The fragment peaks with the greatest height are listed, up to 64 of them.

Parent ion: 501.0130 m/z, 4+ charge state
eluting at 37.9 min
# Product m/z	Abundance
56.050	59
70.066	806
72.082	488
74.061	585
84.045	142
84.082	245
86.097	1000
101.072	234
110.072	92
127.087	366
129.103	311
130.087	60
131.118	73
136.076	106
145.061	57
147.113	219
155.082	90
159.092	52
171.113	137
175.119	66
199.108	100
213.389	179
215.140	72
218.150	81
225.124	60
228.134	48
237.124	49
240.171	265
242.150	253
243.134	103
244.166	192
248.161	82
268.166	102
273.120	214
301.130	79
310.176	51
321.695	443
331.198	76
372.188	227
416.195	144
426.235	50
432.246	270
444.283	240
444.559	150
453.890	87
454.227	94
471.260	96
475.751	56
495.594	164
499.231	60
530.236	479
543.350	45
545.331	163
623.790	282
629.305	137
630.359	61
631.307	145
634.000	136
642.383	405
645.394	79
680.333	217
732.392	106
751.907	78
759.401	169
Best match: TPYHPNRHENLPLTSPK - 99%
Chemical formula: C89H137N27O26
Precursor error: +0.0 ppm
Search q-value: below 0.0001
Protein's organism: Cryptococcus neoformans
Measured neutral mass: 2000.023 Da
Order not fixed by the main ion series: Y3-H4, P5-N10
Peak assignments: 86.097 [immonium L/I] | 70.066 [immonium P] | 74.061 [y(1)++] | 321.695 [y(6)++] | 642.383 [y(6)] | 129.103 [y(1)-H2O] | 623.790 [b(10)++] | 432.246 [y(4)] | 84.082 [immonium K-NH3] | 147.113 [y(1)] | 680.333 [b(11)++] | 244.166 [y(2)] | 545.331 [y(5)] | 416.195 [b(10)+++] | 84.045 [immonium E-H2O] | 171.113 [a(2)] | 634.000 [y(16)+++] | 136.076 [immonium Y] | 199.108 [b(2)] | 454.227 [b(11)+++ 13C] | 110.072 [immonium H] | 453.890 [b(11)+++] | 301.130 [int YH] | 751.907 [y(13)++] | 331.198 [y(3)] | 215.140 [int LT] | 499.231 [b(4)] | 130.087 [y(1)-NH3] | 475.751 [y(16)++++] | 228.134 [int NL]

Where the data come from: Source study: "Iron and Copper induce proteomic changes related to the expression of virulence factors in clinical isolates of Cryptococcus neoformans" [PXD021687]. This one is from Cryptococcus neoformans VNI. The study asks how combined iron and copper exposure changes the cytoplasmic proteome of two clinical isolates of Cryptococcus neoformans var. grubii VNI with high and low pathogenicity. Each isolate was grown in minimal medium with or without 50 µM iron plus 500 µM copper, in four biological replicates, and the conditions were compared by label-free quantitative proteomics. Proteolytic enzyme: trypsin. Acquisition was done on Q Exactive HF.